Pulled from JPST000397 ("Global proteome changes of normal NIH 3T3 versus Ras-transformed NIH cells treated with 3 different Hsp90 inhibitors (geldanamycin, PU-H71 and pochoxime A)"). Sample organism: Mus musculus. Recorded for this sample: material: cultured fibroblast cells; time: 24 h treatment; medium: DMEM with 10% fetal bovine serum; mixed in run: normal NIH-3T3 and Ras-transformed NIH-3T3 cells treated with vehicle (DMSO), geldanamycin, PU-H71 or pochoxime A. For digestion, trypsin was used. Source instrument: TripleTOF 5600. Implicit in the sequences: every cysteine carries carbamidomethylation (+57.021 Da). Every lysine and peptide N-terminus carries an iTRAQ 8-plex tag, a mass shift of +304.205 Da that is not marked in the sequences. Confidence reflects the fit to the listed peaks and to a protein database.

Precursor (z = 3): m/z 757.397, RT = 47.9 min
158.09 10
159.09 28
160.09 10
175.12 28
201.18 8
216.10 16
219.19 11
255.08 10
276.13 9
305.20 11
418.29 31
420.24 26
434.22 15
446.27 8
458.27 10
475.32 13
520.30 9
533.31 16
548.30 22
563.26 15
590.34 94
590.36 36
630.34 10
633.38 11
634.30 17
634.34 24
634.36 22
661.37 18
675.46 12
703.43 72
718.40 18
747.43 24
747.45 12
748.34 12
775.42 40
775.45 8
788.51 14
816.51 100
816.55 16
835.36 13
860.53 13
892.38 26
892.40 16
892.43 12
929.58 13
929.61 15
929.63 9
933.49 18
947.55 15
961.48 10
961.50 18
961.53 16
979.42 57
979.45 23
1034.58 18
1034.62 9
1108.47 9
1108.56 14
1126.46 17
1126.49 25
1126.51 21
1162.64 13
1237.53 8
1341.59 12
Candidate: LGDLLISQFSGSNAEQMR [0.99]
Modifications: only the fixed ones; Elemental formula: C90[13C]7H160N27[15N]O32S; Calculated mass: 2269.1679 Da; Intensity explained: 46%; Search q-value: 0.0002; Measured neutral mass: 2269.169 Da
Peak labels: 175.12 -> y1 | 434.22 -> y3 | 563.26 -> y4 | 634.30 -> y5 | 748.34 -> y6 | 835.36 -> y7 | 892.40 -> y8 | 979.42 -> y9 | 1126.49 -> y10 | 1341.59 -> y12 | 418.29 -> b1 | 475.32 -> b2 | 590.34 -> b3 | 703.43 -> b4 | 816.51 -> b5 | 929.61 -> b6 | 158.09 -> y1-17 | 1108.47 -> y10-18 | 1237.53 -> y11-17 | 788.51 -> a5 | 276.13 -> internal QF